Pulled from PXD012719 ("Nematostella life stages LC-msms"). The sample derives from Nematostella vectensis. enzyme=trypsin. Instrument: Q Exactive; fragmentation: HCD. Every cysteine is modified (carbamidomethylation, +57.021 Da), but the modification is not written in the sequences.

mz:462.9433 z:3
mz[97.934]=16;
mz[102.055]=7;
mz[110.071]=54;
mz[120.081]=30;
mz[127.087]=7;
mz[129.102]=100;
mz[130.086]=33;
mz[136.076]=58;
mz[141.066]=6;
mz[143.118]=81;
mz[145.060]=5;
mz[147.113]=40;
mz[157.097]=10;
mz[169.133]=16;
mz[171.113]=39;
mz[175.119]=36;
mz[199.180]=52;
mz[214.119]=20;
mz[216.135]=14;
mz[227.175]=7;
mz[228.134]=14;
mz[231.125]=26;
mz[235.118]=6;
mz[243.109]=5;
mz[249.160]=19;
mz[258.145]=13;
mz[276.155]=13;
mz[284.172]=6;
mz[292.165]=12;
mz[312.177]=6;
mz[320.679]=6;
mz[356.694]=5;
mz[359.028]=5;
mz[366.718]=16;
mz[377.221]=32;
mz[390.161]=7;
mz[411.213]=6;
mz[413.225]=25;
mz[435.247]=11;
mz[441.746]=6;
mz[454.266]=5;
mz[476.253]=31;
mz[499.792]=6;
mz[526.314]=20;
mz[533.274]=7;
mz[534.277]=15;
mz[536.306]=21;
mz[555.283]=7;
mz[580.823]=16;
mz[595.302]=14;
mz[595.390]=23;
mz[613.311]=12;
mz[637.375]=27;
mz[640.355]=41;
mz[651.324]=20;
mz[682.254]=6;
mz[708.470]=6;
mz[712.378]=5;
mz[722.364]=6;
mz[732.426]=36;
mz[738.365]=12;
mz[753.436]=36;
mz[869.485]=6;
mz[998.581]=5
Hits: {"LLYKHPVFIEK": "99%"}
Formula: C69H107N15O15
Share of listed intensity explained: 44%
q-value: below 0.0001
Organism: Nematostella vectensis
Peaks accounted for:
mz[97.934]=16 "?";
mz[102.055]=7 "E immonium";
mz[110.071]=54 "H immonium";
mz[120.081]=30 "F immonium";
mz[127.087]=7 "?";
mz[129.102]=100 "y1-H2O";
mz[130.086]=33 "y1-NH3";
mz[136.076]=58 "Y immonium";
mz[141.066]=6 "?";
mz[143.118]=81 "?";
mz[145.060]=5 "?";
mz[147.113]=40 "y1";
mz[157.097]=10 "?";
mz[169.133]=16 "?";
mz[171.113]=39 "?";
mz[175.119]=36 "?";
mz[199.180]=52 "a2";
mz[214.119]=20 "?";
mz[216.135]=14 "?";
mz[227.175]=7 "b2";
mz[228.134]=14 "?";
mz[231.125]=26 "?";
mz[235.118]=6 "?";
mz[243.109]=5 "?";
mz[249.160]=19 "?";
mz[258.145]=13 "y2-H2O";
mz[276.155]=13 "y2";
mz[284.172]=6 "?";
mz[292.165]=12 "?";
mz[312.177]=6 "?";
mz[320.679]=6 "?";
mz[356.694]=5 "?";
mz[359.028]=5 "?";
mz[366.718]=16 "y6²⁺";
mz[377.221]=32 "?";
mz[390.161]=7 "?";
mz[411.213]=6 "?";
mz[413.225]=25 "?";
mz[435.247]=11 "y7²⁺";
mz[441.746]=6 "?";
mz[454.266]=5 "?";
mz[476.253]=31 "?";
mz[499.792]=6 "b8²⁺";
mz[526.314]=20 "?";
mz[533.274]=7 "?";
mz[534.277]=15 "?";
mz[536.306]=21 "y4";
mz[555.283]=7 "?";
mz[580.823]=16 "y9²⁺";
mz[595.302]=14 "?";
mz[595.390]=23 "?";
mz[613.311]=12 "?";
mz[637.375]=27 "y10²⁺";
mz[640.355]=41 "?";
mz[651.324]=20 "?";
mz[682.254]=6 "?";
mz[708.470]=6 "?";
mz[712.378]=5 "?";
mz[722.364]=6 "?";
mz[732.426]=36 "y6";
mz[738.365]=12 "?";
mz[753.436]=36 "?";
mz[869.485]=6 "y7";
mz[998.581]=5 "b8"